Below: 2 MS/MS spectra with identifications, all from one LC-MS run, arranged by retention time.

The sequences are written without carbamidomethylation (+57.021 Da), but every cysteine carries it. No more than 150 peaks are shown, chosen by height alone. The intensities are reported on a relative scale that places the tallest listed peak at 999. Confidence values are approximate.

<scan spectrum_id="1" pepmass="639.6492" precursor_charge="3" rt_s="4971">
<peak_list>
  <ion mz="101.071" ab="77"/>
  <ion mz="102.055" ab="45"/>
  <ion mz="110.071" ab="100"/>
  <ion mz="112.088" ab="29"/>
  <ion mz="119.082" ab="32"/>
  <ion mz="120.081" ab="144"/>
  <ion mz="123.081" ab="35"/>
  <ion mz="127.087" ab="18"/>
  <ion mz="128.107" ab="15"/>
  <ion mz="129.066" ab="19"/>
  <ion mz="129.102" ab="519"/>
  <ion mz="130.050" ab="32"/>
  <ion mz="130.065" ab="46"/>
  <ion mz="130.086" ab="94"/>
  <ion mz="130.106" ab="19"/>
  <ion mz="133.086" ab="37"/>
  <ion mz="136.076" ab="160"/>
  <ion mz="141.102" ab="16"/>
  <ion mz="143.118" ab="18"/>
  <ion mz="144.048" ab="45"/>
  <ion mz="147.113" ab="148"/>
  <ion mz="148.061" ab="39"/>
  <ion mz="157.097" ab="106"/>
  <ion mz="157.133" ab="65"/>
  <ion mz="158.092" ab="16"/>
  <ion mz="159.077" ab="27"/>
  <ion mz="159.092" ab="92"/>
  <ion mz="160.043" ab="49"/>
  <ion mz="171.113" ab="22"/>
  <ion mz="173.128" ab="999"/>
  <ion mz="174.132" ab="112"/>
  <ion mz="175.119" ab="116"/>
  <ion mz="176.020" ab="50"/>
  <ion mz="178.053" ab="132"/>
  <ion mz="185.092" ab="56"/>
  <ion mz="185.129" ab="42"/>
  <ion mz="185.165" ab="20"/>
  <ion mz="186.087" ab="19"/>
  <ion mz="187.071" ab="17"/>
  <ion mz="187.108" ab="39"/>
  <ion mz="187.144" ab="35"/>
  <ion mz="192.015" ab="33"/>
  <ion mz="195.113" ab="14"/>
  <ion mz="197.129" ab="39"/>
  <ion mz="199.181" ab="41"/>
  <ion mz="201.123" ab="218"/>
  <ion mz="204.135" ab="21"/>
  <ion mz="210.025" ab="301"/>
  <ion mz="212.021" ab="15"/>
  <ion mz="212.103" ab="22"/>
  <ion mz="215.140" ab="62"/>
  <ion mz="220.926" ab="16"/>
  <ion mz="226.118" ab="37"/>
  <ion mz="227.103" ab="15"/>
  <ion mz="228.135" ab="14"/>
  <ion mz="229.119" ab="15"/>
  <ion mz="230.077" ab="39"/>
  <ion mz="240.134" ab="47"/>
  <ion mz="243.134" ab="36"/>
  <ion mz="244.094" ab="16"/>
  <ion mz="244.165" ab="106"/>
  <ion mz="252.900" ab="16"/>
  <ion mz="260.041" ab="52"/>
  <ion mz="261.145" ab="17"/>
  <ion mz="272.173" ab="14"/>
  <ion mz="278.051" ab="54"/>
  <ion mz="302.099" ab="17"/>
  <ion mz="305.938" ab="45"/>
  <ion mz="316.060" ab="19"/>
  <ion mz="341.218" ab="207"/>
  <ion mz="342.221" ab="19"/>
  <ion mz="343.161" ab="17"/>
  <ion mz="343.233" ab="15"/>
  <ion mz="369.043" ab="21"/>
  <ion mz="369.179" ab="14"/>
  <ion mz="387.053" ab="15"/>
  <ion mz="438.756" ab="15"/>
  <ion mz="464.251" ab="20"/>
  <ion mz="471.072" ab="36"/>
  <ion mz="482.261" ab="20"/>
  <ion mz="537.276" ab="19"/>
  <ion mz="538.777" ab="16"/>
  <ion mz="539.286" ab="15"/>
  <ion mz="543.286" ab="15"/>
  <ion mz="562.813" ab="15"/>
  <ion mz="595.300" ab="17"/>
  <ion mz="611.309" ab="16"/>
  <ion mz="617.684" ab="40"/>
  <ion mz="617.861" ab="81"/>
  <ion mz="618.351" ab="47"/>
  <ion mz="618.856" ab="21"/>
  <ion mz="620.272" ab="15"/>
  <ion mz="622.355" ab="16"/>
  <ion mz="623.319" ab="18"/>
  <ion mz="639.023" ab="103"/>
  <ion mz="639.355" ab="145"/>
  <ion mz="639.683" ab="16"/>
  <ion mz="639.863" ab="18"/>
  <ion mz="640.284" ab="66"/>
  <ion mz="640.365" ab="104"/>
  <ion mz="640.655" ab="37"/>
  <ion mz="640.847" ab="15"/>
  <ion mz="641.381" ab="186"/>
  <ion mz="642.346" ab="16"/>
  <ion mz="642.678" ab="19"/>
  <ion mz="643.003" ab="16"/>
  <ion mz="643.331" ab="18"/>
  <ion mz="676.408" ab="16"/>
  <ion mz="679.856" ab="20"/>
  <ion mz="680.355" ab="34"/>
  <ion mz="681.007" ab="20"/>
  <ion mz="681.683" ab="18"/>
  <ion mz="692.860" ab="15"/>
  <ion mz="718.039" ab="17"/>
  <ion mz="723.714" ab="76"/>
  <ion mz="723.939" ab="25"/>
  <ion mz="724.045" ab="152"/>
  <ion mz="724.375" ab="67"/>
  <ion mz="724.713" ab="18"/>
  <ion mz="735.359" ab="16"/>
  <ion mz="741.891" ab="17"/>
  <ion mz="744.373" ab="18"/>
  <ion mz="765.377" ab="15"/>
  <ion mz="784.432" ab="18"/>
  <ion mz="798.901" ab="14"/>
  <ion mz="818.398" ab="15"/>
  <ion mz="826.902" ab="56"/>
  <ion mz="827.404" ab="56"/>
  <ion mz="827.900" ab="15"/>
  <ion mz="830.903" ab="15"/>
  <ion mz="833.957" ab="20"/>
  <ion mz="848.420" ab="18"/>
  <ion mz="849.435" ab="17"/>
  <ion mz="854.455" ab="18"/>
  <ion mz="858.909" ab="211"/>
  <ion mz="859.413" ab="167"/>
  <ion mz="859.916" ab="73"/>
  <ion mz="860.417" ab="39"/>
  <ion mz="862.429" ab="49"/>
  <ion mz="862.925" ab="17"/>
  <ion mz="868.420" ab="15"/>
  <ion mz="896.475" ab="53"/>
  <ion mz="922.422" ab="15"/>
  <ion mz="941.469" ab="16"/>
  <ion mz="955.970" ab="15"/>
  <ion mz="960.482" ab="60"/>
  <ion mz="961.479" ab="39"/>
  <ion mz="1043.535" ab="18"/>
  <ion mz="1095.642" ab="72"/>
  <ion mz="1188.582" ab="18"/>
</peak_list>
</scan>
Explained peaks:
- 147.113: y1 +K
- 244.165: y2 +P
- 341.218: y3 +P
- 171.113: y3++
- 960.482: y8
- 1188.582: y10 +DI
- 679.856: y12++ +GL
- 744.373: y13++ +E
- 858.909: y16++ +GGD
- 201.123: b2 +SL
- 129.102: y1-H2O
- 130.086: y1-NH3
- 240.134: b3-H2O
- 173.128: a2
- 228.135: internal-LGG
- 230.077: internal-GGD
- 302.099: internal-GDE
- 343.161: internal-LGGD
- 101.071: imm(Q)
- 102.055: imm(E)
- 174.132: a2 13C
- 342.221: y3 13C
- 859.413: y16++ 13C
- 859.916: y16++ 13C2
- 860.417: y16++ 13C3
- 961.479: y8 13C
Peptide: SLGGDEGLDITQDM(ox)KPPK (near certain)
Modifications: oxidation on M14
Residues the ladder does not order: S1-L2, G3-D5, G7-L8, D9-I10, T11-K15

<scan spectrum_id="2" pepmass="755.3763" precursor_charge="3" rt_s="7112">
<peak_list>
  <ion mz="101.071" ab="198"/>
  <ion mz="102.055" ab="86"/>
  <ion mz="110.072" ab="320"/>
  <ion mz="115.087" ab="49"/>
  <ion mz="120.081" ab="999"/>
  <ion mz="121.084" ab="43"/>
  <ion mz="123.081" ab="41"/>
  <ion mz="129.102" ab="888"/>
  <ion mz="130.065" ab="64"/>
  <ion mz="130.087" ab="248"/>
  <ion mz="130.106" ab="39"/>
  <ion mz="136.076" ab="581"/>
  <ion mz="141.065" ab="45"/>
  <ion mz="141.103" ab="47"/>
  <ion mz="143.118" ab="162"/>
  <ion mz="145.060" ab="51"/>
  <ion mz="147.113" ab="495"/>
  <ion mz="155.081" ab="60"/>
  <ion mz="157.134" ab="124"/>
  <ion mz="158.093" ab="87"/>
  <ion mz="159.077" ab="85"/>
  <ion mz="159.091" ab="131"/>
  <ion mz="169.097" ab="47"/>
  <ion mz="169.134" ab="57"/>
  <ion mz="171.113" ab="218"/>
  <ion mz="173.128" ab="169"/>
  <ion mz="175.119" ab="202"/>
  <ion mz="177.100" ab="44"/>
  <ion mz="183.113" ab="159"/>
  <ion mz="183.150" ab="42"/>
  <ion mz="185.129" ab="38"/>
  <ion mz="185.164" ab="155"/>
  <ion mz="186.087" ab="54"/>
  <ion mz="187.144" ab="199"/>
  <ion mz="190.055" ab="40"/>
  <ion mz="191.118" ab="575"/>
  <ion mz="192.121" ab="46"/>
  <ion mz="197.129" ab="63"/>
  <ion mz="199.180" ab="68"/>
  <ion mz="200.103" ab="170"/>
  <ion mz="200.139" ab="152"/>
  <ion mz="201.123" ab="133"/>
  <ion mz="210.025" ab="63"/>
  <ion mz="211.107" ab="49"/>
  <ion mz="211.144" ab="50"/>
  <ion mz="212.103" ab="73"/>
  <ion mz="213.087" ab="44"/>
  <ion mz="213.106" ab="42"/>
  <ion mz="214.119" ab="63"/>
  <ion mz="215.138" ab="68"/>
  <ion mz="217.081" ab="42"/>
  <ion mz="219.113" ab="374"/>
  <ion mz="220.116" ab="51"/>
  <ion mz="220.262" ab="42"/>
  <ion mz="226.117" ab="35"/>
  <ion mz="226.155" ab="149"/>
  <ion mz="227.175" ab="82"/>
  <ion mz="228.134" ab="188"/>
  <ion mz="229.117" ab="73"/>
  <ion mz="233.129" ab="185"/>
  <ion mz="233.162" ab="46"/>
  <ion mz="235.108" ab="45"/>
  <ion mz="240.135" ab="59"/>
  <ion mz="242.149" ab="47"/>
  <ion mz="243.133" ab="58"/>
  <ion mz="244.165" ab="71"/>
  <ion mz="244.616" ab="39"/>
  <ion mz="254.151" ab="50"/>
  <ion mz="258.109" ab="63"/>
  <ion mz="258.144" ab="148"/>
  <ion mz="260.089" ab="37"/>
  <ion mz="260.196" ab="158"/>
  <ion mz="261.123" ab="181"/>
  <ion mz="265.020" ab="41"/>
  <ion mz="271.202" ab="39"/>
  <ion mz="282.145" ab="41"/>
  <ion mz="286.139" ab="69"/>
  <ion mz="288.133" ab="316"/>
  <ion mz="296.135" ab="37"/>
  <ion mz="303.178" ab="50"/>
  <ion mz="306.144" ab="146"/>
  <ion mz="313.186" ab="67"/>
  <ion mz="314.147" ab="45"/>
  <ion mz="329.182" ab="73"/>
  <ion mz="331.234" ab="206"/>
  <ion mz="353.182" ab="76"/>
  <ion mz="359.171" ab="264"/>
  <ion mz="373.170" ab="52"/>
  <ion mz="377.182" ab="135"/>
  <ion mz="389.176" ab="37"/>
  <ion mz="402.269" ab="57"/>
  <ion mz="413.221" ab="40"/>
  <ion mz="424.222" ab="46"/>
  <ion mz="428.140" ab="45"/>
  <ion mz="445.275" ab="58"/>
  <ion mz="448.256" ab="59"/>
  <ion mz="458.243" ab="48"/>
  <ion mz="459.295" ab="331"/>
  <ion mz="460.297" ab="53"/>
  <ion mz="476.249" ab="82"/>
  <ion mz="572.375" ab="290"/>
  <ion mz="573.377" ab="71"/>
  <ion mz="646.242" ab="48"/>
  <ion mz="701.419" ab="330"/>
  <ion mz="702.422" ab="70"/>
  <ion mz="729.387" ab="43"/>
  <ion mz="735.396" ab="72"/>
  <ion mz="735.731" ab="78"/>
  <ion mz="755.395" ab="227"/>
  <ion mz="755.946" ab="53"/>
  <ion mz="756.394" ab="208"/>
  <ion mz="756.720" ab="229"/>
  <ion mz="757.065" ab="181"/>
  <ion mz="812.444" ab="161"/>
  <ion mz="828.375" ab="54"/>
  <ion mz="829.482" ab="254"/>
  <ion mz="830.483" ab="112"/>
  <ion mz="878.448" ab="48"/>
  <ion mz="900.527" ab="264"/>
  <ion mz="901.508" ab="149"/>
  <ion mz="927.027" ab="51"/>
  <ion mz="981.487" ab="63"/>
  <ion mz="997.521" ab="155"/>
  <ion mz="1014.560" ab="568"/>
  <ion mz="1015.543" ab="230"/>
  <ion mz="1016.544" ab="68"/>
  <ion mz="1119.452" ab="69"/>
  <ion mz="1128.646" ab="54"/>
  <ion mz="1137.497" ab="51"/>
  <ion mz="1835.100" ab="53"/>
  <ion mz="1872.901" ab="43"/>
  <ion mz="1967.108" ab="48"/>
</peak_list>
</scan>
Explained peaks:
- 147.113: y1 +K
- 260.196: y2 +L
- 331.234: y3 +A
- 402.269: y4 +A
- 459.295: y5 +G
- 572.375: y6 +L
- 701.419: y7 +E
- 829.482: y8 +Q
- 1014.560: y10 +NA
- 729.387: y15++
- 219.113: b2 +AF
- 306.144: b3 +S
- 377.182: b4 +A
- 476.249: b5 +V
- 129.102: y1-H2O
- 130.087: y1-NH3
- 812.444: y8-NH3
- 997.521: y10-NH3
- 288.133: b3-H2O
- 359.171: b4-H2O
- 458.243: b5-H2O
- 1119.452: b12-H2O
- 191.118: a2
- 448.256: a5
- 141.065: internal-SA-H2O
- 143.118: internal-AV-CO
- 157.134: internal-AL-CO
- 158.093: internal-NA-CO
- 159.077: internal-SA
- 171.113: internal-AV
- 185.129: internal-AL
- 186.087: internal-NA
- 187.144: internal-TI-CO
- 197.129: internal-TI-H2O
- 200.103: internal-AQ
- 200.139: internal-IN-CO
- 215.138: internal-TI
- 217.081: internal-DT
- 228.134: internal-IN
- 235.108: internal-FS
- 240.135: internal-SAV-H2O
- 242.149: internal-LGA
- 243.133: internal-EL
- 258.109: internal-QE
- 258.144: internal-SAV
- 286.139: internal-AVD
- 313.186: internal-LGAA
- 314.147: internal-NAQ
- 329.182: internal-TIN
- 373.170: internal-SAVD
- 101.071: imm(Q)
- 102.055: imm(E)
- 120.081: imm(F)
- 121.084: imm(F) 13C
- 130.106: y1-H2O 13C
- 192.121: a2 13C
- 220.116: b2 13C
- 460.297: y5 13C
- 573.377: y6 13C
- 702.422: y7 13C
- 830.483: y8 13C
Peptide: AFSAVDTDGN(deam)GTINAQELGAALK (very likely)
Modifications: deamidation on N10
Residues the ladder does not order: A1-F2, D6-D8, G9-I13, N14-A15

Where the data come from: The sample originates from Homo sapiens. Experimental condition: strain: primary erythroid progenitor (CFU-E) cells; material: whole cell lysate; clinical group: healthy donor; treatment: unstimulated, growth factor deprived; method: label-free LC-MS/MS, Q Exactive. Proteins were digested with trypsin. Method used for fragmentation: HCD.